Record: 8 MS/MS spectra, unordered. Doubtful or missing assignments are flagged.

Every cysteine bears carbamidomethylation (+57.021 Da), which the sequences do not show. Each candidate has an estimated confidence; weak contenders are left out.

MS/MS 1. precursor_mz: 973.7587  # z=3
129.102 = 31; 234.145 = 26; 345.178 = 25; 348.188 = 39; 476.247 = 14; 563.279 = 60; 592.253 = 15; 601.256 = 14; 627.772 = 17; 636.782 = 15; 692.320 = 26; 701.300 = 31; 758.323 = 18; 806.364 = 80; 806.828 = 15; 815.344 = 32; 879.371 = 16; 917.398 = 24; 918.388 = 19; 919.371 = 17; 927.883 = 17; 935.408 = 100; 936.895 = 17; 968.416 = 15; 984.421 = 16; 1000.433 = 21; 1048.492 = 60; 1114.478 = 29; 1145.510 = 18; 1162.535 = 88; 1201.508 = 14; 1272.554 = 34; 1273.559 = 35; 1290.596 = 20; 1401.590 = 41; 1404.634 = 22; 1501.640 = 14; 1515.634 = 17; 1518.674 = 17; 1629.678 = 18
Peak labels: 129.102 -> y1-H2O; 234.145 -> y2; 345.178 -> b3; 348.188 -> y3; 476.247 -> y4; 563.279 -> y5; 592.253 -> b11-H2O 2+; 601.256 -> b11 2+; 627.772 -> b12-H2O 2+; 636.782 -> b12 2+; 692.320 -> y6; 701.300 -> b13 2+; 758.323 -> b14 2+; 806.364 -> y7; 806.828 -> b15-NH3 2+; 815.344 -> b15 2+; 879.371 -> b16 2+; 917.398 -> y8-H2O; 918.388 -> y8-NH3; 927.883 -> b17-NH3 2+; 935.408 -> y8; 984.421 -> b18-NH3 2+; 1000.433 -> b9; 1048.492 -> y9; 1114.478 -> b10; 1145.510 -> y10-NH3; 1162.535 -> y10; 1201.508 -> b11; 1272.554 -> b12; 1273.559 -> y11-NH3; 1290.596 -> y11; 1401.590 -> b13; 1404.634 -> y12; 1515.634 -> b14; 1518.674 -> y13; 1629.678 -> b15
Leading candidate: KTN(deam)SHTNSENSAENNQNLENESQNSK - 0.50; else KTNSHTN(deam)SENSAENNQNLENESQNSK - 0.40; else KTNSHTNSEN(deam)SAENNQNLENESQNSK - 0.10

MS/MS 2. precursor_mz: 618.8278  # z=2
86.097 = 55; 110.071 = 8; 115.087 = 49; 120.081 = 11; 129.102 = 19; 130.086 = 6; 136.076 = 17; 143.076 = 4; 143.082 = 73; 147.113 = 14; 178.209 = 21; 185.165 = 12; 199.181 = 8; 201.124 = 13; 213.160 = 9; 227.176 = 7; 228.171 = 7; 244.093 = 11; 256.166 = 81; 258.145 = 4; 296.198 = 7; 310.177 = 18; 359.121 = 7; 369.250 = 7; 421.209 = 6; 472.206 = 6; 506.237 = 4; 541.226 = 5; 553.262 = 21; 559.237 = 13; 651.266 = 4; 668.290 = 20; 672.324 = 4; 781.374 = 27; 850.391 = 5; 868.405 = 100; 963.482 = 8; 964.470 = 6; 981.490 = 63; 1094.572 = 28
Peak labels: 86.097 -> Imm-L/I; 129.102 -> y1-H2O; 130.086 -> y1-NH3; 136.076 -> Imm-Y; 147.113 -> y1; 201.124 -> internal LS; 227.176 -> a2; 244.093 -> internal NE; 310.177 -> y2; 359.121 -> internal DNE; 421.209 -> y3-H2O; 472.206 -> internal LDNE; 553.262 -> y4; 651.266 -> y5-NH3; 668.290 -> y5; 781.374 -> y6; 850.391 -> y7-H2O; 868.405 -> y7; 963.482 -> y8-H2O; 964.470 -> y8-NH3; 981.490 -> y8; 1094.572 -> y9
Leading candidate: (ac)-VLLSLDNEYK picked at isotope +1 - 0.90

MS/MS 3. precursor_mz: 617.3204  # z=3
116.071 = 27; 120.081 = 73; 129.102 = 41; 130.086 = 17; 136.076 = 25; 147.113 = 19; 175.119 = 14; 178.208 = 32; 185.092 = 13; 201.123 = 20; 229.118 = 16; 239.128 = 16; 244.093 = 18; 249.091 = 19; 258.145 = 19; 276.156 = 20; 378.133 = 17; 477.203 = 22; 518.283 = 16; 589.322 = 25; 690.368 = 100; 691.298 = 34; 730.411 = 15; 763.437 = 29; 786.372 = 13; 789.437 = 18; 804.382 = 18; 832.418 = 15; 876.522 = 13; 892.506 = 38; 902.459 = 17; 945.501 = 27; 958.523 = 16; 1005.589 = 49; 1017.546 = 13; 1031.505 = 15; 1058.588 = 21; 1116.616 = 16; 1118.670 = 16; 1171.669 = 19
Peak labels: 120.081 -> b3-H2O 2+; 129.102 -> y1-H2O; 130.086 -> y1-NH3; 147.113 -> y1; 258.145 -> y2-H2O; 276.156 -> y2; 378.133 -> internal TM(ox)E; 477.203 -> internal TM(ox)EV; 518.283 -> y4; 589.322 -> y5; 690.368 -> y6; 789.437 -> y7; 832.418 -> b8; 1017.546 -> y9; 1116.616 -> y10
Leading candidate: GAKTM(ox)EVVDLVTAIEEK picked at isotope +1 - 0.90

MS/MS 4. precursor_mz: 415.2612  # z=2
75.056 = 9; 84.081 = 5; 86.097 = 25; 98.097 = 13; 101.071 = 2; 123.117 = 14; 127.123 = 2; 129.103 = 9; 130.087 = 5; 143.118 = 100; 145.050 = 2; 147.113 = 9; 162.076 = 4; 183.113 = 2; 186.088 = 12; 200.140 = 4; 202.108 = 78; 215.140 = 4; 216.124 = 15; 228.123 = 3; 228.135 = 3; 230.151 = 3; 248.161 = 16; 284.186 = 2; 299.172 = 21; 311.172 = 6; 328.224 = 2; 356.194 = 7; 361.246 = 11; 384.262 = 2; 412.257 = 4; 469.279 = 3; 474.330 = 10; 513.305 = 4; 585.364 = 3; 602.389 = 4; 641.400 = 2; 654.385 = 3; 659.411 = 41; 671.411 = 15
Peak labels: 84.081 -> Imm-K-NH3; 86.097 -> Imm-L/I; 101.071 -> Imm-Q; 129.103 -> y1-H2O; 130.087 -> y1-NH3; 143.118 -> a1; 147.113 -> y1; 186.088 -> internal QG; 215.140 -> internal LT; 230.151 -> y2-H2O; 248.161 -> y2; 299.172 -> b2; 328.224 -> internal ILT; 356.194 -> b3; 361.246 -> y3; 412.257 -> internal QGIL; 469.279 -> b4; 474.330 -> y4; 641.400 -> y6-H2O; 659.411 -> y6
Leading candidate: (ac)-KQGILTK - 0.99

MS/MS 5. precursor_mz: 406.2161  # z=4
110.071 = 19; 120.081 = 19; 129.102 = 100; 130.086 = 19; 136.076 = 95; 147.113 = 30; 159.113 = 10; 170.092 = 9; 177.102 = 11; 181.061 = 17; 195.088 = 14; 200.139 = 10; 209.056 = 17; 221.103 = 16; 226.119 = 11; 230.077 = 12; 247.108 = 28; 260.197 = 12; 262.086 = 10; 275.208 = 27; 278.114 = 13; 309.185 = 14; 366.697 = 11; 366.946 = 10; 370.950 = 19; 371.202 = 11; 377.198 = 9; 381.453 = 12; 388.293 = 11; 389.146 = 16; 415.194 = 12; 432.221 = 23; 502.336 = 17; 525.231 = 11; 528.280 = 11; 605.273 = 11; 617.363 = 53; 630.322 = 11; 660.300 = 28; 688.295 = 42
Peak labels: none made
Leading candidate: no confident match

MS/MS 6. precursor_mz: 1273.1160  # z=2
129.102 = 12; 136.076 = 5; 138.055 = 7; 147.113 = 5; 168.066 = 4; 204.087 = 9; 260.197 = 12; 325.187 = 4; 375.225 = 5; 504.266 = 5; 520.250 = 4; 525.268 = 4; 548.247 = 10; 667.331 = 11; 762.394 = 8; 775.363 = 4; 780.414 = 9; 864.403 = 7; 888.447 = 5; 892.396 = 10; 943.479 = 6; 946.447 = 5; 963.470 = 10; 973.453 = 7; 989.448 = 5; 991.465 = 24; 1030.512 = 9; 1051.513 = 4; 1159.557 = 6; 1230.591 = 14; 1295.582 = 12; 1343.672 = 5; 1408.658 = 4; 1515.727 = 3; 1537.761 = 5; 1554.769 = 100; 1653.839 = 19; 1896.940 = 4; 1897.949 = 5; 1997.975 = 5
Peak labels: none made
Leading candidate: unknown

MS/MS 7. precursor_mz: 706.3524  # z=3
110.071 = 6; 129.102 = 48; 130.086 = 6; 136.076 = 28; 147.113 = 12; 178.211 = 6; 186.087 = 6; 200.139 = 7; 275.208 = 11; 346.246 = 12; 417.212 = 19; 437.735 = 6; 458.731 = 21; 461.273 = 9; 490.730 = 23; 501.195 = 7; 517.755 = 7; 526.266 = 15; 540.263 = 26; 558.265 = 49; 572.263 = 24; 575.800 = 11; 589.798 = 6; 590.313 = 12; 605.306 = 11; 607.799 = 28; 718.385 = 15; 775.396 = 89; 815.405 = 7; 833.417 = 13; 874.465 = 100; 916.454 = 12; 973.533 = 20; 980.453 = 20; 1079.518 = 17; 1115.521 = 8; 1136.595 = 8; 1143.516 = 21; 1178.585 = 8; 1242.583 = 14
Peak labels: 110.071 -> Imm-H; 129.102 -> y1-H2O; 130.086 -> y1-NH3; 136.076 -> Imm-Y; 147.113 -> y1; 186.087 -> internal GQ; 200.139 -> internal AK; 275.208 -> y2; 346.246 -> y3; 417.212 -> b7 2+; 437.735 -> y8 2+; 461.273 -> y4; 490.730 -> b8 2+; 572.263 -> b9 2+; 590.313 -> y5; 605.306 -> b5; 718.385 -> b6; 775.396 -> y7; 815.405 -> b7-H2O; 833.417 -> b7; 874.465 -> y8; 916.454 -> b8-CH4SO; 973.533 -> y9; 980.453 -> b8; 1079.518 -> b9-CH4SO; 1115.521 -> a9; 1136.595 -> y10; 1143.516 -> b9; 1178.585 -> b10-CH4SO; 1242.583 -> b10
Leading candidate: (pyro)-QLKDHLDM(ox)YVVGQEDAKK picked at isotope +1 - 0.99

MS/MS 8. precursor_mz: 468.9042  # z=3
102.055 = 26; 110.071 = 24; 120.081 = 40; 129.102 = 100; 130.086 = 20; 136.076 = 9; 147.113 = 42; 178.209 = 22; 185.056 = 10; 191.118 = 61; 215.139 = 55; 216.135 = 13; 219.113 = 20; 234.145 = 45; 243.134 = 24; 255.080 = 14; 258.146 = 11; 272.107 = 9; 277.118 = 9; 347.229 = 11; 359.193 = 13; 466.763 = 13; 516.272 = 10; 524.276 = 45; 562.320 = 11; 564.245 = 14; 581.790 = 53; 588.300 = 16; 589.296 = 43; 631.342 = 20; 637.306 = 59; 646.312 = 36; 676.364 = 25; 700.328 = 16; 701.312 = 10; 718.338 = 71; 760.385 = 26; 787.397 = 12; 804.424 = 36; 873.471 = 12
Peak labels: 102.055 -> Imm-E; 129.102 -> y1-H2O; 130.086 -> y1-NH3; 147.113 -> y1; 215.139 -> a2; 216.135 -> y2-H2O; 234.145 -> y2; 243.134 -> b2; 347.229 -> y3; 466.763 -> y8 2+; 524.276 -> y9 2+; 562.320 -> y5; 581.790 -> y10 2+; 637.306 -> y11-H2O 2+; 646.312 -> y11 2+; 676.364 -> y6; 787.397 -> y7-NH3; 804.424 -> y7
Leading candidate: IEN(deam)DKQNTNLSK - 0.99

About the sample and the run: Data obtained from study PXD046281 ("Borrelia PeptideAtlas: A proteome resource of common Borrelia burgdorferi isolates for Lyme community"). Organism of origin: Borreliella burgdorferi.